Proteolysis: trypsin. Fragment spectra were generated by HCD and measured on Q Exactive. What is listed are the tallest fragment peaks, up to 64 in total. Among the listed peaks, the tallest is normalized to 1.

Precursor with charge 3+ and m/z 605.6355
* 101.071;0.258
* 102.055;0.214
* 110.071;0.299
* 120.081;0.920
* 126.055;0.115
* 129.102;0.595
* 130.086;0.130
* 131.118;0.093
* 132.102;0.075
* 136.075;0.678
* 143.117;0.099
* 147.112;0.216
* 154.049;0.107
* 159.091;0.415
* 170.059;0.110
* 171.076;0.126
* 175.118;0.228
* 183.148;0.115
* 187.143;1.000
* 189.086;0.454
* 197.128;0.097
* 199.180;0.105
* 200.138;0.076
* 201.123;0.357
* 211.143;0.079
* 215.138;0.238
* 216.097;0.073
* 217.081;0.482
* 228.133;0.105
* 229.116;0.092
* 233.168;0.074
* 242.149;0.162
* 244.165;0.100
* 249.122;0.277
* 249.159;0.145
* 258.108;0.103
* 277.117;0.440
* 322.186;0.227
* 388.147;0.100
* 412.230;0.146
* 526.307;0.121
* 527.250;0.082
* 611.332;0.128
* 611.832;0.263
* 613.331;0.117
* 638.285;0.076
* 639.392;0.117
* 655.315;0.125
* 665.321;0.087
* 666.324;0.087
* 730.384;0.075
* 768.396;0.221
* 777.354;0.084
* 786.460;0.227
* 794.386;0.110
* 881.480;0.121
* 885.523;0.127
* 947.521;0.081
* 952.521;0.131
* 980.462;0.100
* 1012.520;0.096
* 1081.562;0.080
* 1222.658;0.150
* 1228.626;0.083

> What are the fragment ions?
y1 147.112, y3 412.230, y4 527.250, y5 655.315, y6 768.396, y7 881.480, y8 952.521, y9 1081.562, y10 1228.626, b2 217.081, y1-18 129.102, y1-17 130.086, y5-17 638.285, a2 189.086, imm. Q 101.071, imm. E 102.055, imm. H 110.071, imm. F 120.081

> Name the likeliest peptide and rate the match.
- SELQEFEALLQDHQK | 0.99

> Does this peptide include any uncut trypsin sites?
No site was missed.